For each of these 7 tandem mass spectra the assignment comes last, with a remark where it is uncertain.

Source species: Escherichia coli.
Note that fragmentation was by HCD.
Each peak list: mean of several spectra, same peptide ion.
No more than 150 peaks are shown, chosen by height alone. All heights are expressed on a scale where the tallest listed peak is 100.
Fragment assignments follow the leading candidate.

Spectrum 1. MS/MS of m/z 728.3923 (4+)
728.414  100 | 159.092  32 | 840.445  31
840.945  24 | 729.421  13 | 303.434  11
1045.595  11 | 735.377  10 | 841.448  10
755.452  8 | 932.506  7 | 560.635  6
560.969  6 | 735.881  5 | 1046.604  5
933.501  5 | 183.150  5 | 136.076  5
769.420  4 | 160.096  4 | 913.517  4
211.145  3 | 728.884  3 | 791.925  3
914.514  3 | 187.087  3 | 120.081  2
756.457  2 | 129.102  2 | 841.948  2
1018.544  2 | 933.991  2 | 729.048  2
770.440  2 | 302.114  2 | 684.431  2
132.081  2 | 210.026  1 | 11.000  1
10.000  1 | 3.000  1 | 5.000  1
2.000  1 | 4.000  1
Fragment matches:
ion	m/z
y1-H2O	129.102
imm. Y	136.076
imm. W	159.092
imm. W isotope	160.096
int(PI-CO)	183.150
int(PI)	211.145
y15+++	560.635
y15+++ isotope	560.969
y13++	735.377
y13++ isotope	735.881
y6	755.452
y6 isotope	756.457
y14++	791.925
y15++	840.445
y15++ isotope	840.945
y15++ 2nd isotope	841.448
y15++ 3rd isotope	841.948
y8	913.517
y8 isotope	914.514
b8	932.506
b8 isotope	933.501
b9	1045.595
b9 isotope	1046.604
Peptide candidates: {"DLGLKELYLWPINADQQGTPQQVRK": "probable, 90%"}
Modifications: none
Residues the ladder does not order: D1-Y8, N13-Q17, G18-T19, P20-K25

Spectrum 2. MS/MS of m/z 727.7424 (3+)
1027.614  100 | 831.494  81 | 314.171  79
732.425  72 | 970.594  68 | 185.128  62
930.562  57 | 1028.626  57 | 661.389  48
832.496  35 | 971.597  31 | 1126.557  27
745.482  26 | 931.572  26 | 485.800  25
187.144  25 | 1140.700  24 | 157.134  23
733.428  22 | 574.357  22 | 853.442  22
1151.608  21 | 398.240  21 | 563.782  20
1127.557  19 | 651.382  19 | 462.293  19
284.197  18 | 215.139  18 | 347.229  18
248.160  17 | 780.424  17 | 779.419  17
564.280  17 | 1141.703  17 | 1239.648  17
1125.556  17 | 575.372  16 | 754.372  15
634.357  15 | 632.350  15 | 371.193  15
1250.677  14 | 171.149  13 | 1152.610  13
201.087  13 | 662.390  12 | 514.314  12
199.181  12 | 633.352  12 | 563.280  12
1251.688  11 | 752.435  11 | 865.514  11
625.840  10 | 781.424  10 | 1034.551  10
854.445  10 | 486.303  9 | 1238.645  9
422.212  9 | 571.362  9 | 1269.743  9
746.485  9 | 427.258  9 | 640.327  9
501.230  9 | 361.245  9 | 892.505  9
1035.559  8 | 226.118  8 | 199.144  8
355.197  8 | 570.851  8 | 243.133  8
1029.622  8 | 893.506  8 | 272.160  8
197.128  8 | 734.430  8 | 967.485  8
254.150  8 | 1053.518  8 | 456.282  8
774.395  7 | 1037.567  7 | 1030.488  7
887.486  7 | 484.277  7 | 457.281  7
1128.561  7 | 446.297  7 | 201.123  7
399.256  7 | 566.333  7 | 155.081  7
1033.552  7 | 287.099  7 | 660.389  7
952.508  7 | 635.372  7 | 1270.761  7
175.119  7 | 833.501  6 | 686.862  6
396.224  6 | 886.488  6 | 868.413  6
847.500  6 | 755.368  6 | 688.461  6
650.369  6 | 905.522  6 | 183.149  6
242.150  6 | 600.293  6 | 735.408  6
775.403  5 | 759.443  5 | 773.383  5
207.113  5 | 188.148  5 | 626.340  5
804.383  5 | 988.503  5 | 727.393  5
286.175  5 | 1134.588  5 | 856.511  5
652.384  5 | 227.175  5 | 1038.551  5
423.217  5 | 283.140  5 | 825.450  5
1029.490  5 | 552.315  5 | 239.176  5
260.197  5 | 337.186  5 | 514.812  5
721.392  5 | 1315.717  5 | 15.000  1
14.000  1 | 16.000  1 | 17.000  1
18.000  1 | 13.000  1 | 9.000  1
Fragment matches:
ion	m/z
y4-NH3++	215.139
y2	248.160
int(PGV)	254.150
int(TIG)	272.160
b3	284.197
int(N(+0.98)VV)	314.171
y3	347.229
int(PGVT)	355.197
b4	398.240
y4	446.297
b6	552.315
y6	574.357
y20+++	633.352
b7-NH3	634.357
b7	651.382
b7 isotope	652.384
y7	661.389
y7 isotope	662.390
y8	732.425
y8 isotope	733.428
y8 2nd isotope	734.430
b8-NH3	735.408
b8	752.435
y9	831.494
y9 isotope	832.496
y9 2nd isotope	833.501
b9-H2O	847.500
b9	865.514
y10	930.562
y10 isotope	931.572
b11	1037.567
b12-H2O	1134.588
Peptide candidates: {"AVINPGVTIGDN(+0.98)VVVASGAVVTK": "confident, 98%"}
Modifications: deamidation on N12
Protein match: Maltose O-acetyltransferase (maa, P77791)
Position in protein: 142-164
Residues the ladder does not order: A1-I3, P5-G6, G10-D11, N12-V13, G18-A19, T22-K23

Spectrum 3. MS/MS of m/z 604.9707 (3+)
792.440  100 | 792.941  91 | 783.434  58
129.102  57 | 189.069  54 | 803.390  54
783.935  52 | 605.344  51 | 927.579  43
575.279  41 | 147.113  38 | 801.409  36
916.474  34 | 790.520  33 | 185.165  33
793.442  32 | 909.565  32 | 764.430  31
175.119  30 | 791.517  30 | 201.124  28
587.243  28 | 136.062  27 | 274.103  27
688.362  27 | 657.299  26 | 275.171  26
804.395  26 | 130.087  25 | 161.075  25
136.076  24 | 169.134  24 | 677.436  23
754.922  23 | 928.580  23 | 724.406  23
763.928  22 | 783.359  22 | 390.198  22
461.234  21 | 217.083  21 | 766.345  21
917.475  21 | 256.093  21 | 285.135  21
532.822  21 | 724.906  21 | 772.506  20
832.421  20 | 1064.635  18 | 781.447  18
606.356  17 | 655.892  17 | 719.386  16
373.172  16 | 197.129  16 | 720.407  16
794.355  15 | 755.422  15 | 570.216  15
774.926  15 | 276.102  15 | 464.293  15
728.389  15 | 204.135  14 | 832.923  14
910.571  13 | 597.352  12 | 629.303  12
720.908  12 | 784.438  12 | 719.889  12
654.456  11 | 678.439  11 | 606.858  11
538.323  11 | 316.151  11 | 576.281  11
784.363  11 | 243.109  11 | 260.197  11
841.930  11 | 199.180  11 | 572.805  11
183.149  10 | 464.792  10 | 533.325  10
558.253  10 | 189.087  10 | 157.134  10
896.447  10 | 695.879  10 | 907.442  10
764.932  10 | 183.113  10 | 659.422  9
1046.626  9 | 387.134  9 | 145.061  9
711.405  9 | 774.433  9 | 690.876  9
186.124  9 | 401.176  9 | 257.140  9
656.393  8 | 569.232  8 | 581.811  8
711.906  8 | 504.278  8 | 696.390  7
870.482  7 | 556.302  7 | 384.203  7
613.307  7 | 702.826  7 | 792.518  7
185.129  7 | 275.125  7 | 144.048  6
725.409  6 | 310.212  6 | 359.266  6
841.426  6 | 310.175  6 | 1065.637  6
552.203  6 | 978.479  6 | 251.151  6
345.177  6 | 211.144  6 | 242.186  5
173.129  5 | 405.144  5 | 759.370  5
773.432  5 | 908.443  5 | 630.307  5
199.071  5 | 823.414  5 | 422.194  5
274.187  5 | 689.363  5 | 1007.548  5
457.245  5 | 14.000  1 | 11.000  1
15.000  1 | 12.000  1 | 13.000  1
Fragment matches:
ion	m/z
y1-H2O	129.102
y1-NH3	130.087
y1	147.113
y2-H2O	186.124
y2	204.135
b3-H2O	256.093
b3	274.103
y3	275.171
int(PVI)	310.212
y4-NH3	373.172
y4	390.198
y5	461.234
int(PVILD)	538.323
y11-NH3++	556.302
y6-NH3	558.253
b6-H2O	570.216
y6	575.279
y6 isotope	576.281
y7	688.362
y7 isotope	689.363
y8	803.390
y8 isotope	804.395
y9	916.474
y9 isotope	917.475
Peptide candidates: {"ASN(+0.98)QGEPVILDINADAGK": "confident, 99%"}
Modifications: deamidation on N3
Protein match: Septum site-determining protein MinD (minD, P0AEZ3)
Position in protein: 220-237
Residues the ladder does not order: A1-N3, Q4-I9

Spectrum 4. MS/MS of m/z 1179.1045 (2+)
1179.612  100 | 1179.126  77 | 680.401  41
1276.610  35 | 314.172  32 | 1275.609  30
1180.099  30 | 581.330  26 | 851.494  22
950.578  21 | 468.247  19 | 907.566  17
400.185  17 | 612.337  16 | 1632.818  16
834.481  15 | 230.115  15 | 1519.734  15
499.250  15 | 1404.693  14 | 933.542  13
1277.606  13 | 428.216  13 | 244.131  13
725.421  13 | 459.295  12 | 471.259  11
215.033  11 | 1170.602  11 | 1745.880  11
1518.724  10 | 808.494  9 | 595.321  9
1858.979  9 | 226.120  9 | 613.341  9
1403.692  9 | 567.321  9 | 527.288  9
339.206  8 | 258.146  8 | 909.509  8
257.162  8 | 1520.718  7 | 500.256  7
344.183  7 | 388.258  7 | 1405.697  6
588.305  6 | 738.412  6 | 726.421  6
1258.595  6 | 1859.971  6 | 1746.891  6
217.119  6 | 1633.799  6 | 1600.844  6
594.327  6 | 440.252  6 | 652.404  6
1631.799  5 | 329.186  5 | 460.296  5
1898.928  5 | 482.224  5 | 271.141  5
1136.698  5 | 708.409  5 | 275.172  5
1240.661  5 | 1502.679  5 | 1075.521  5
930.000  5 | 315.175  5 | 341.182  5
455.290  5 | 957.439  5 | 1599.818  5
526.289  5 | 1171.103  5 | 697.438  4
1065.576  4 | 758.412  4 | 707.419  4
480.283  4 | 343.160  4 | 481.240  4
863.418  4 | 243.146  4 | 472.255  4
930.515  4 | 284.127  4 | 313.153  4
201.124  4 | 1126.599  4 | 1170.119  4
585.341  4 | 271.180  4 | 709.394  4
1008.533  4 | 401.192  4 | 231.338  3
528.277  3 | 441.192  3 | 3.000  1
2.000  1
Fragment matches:
ion	m/z
a2	201.124
y2-H2O	257.162
y2-NH3	258.146
int(NGV)	271.141
y2	275.172
int(DKP)	341.182
b3	343.160
y3	388.258
b4	400.185
b4 isotope	401.192
int(DALQ)	428.216
int(LLLD)	455.290
y4	459.295
y4 isotope	460.296
a5	471.259
a5 isotope	472.255
b5-H2O	481.240
b5-NH3	482.224
b5	499.250
b5 isotope	500.256
b11-NH3++	581.330
b6-H2O	594.327
b6-NH3	595.321
b6	612.337
b6 isotope	613.341
a7	697.438
b7-H2O	707.419
b7-NH3	708.409
b7	725.421
b7 isotope	726.421
y8	863.418
y17++	930.000
y17++ isotope	930.515
p-H2O++	1170.119
p-NH3++	1170.602
p-NH3++ isotope	1171.103
p++	1179.126
p++ isotope	1179.612
p++ 2nd isotope	1180.099
y12-H2O	1258.595
y12	1276.610
y12 isotope	1277.606
y13	1404.693
y13 isotope	1405.697
y14-NH3	1502.679
y14	1519.734
y14 isotope	1520.718
y15	1632.818
y15 isotope	1633.799
y16	1745.880
y16 isotope	1746.891
y17	1858.979
y17 isotope	1859.971
b18	1898.928
Peptide candidates: {"DINGVLLLDKPQGMSSN(+0.98)DALQK": "confident, 99%"}
Modifications: deamidation on N17
Protein match: tRNA pseudouridine synthase B (truB, P60340)
Position in protein: 10-31
Residues the ladder does not order: D1-N3, P11-M14, S15-D18, Q21-K22

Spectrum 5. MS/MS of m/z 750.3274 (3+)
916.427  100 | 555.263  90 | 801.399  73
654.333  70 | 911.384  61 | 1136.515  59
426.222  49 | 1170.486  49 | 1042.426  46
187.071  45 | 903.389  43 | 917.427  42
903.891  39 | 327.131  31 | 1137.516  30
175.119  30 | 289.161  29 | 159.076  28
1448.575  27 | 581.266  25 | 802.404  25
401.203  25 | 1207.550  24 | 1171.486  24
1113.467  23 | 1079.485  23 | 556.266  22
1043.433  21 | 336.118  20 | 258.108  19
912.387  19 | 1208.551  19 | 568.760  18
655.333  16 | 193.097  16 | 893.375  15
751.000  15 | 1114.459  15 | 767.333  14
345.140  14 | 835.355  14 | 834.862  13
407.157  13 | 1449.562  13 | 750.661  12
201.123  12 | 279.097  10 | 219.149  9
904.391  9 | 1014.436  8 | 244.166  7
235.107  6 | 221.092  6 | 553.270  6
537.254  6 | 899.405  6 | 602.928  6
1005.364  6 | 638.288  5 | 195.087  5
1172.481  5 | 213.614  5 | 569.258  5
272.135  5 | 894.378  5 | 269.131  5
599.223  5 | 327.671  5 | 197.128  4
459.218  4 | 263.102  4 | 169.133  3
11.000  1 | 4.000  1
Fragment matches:
ion	m/z
a2	159.076
y1	175.119
b2	187.071
int(GY-CO)	193.097
int(HG)	195.087
y3++	213.614
int(GY)	221.092
int(DF-CO)	235.107
b3	258.108
int(DF)	263.102
y4-H2O++	269.131
y2-NH3	272.135
int(YD)	279.097
y2	289.161
b4-H2O	327.131
y5++	327.671
int(GYD)	336.118
b4	345.140
y6++	401.203
int(AGYD)	407.157
y3	426.222
y4-H2O	537.254
a6	553.270
y4	555.263
y4 isotope	556.266
y9++	568.760
y9++ isotope	569.258
b6	581.266
b7	638.288
y5	654.333
y5 isotope	655.333
b8	767.333
y6	801.399
y6 isotope	802.404
y15++	834.862
y15++ isotope	835.355
b10-H2O	893.375
b10-H2O isotope	894.378
y7-NH3	899.405
y16++	903.389
y16++ isotope	903.891
y16++ 2nd isotope	904.391
b10	911.384
b10 isotope	912.387
y7	916.427
y7 isotope	917.427
a11	1014.436
b11	1042.426
b11 isotope	1043.433
y8	1079.485
b12	1113.467
b12 isotope	1114.459
y9	1136.515
y9 isotope	1137.516
b13	1170.486
b13 isotope	1171.486
b13 2nd isotope	1172.481
y10	1207.550
y10 isotope	1208.551
b15	1448.575
b15 isotope	1449.562
Peptide candidates: {"DAASVHGESGMAGYDFVEHNR": "likely, 75%", "DAASVHGESGMAGYN(+0.98)FVEHNR": "unlikely, 15%"}

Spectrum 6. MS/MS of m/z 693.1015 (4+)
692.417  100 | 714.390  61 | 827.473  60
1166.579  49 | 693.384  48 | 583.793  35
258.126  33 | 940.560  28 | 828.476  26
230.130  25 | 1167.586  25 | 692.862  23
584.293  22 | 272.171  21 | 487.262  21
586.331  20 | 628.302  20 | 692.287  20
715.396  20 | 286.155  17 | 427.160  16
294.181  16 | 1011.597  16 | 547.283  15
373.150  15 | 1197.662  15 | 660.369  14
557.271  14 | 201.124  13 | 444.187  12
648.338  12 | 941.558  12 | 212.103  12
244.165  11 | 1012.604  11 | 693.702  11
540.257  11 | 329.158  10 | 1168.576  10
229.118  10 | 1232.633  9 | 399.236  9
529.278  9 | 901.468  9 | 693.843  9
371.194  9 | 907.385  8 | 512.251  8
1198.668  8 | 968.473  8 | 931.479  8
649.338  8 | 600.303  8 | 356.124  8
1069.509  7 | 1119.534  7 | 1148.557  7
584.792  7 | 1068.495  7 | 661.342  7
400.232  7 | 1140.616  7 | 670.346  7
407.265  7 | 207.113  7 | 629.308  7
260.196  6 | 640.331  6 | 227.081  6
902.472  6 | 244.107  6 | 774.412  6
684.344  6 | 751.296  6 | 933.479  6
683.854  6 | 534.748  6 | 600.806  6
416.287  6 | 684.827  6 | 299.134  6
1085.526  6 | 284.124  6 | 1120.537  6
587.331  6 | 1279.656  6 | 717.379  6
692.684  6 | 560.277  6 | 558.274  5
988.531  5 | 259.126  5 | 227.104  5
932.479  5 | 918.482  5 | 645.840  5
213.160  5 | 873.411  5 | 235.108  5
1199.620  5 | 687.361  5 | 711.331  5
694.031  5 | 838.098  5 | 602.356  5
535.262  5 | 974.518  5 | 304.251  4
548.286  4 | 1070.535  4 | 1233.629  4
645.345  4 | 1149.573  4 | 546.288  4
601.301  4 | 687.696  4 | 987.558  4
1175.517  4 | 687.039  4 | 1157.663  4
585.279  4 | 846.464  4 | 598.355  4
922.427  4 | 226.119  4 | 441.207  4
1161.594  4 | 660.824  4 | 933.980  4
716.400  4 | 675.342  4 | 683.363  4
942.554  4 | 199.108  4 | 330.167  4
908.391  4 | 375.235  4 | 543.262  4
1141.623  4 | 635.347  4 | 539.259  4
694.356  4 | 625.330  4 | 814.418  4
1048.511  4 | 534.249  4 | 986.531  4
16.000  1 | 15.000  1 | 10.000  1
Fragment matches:
ion	m/z
a2	230.130
b2	258.126
b2 isotope	259.126
y2	260.196
b3	329.158
b3 isotope	330.167
y4	416.287
y11++	535.262
y16+++	546.288
y12++	583.793
y12++ isotope	584.293
y12++ 2nd isotope	584.792
y6	602.356
y13++	640.331
y26++++	675.342
y21+++	714.390
y7	717.379
y24+++	814.418
y25+++	838.098
b17++	901.468
y10	968.473
y11	1069.509
y12-H2O	1148.557
y12-H2O isotope	1149.573
y12	1166.579
y12 isotope	1167.586
y12 2nd isotope	1168.576
y13	1279.656
Peptide candidates: {"AWAATQSAAFKN(+0.98)EIIPTGGHDADGVLK": "probable, 90%"}
Modifications: deamidation on N12
Protein match: 3-ketoacyl-CoA thiolase FadA (fadA, P21151)
Position in protein: 176-202
Residues the ladder does not order: A4-Q6, S7-K11, N12-I14, G18-H20, A22-D23, G24-V25, L26-K27

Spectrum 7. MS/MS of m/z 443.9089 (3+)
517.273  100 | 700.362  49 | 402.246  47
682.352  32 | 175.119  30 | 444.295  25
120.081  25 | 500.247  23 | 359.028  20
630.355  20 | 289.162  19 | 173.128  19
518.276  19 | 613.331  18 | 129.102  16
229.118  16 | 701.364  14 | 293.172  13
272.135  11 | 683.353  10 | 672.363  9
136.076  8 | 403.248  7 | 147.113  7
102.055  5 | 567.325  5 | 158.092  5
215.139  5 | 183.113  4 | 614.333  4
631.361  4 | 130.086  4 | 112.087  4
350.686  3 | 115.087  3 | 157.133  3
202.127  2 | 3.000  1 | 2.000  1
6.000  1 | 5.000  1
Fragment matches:
ion	m/z
imm. R-NH3	112.087
y1-NH3	158.092
y1	175.119
b2	229.118
y2-NH3	272.135
y2	289.162
b6++	350.686
y3	402.246
y3 isotope	403.248
b4	500.247
y4	517.273
y4 isotope	518.276
b5	613.331
b5 isotope	614.333
y5	630.355
y5 isotope	631.361
a6	672.363
b6-H2O	682.352
b6-H2O isotope	683.353
b6	700.362
b6 isotope	701.364
Peptide candidates: {"DLRDLSIDLNR": "confident, 99%"}
Modifications: none
Protein match: Tryptophan biosynthesis protein TrpCF (trpC, P00909)
Position in protein: 188-198
Residues the ladder does not order: D1-L2, R3-D4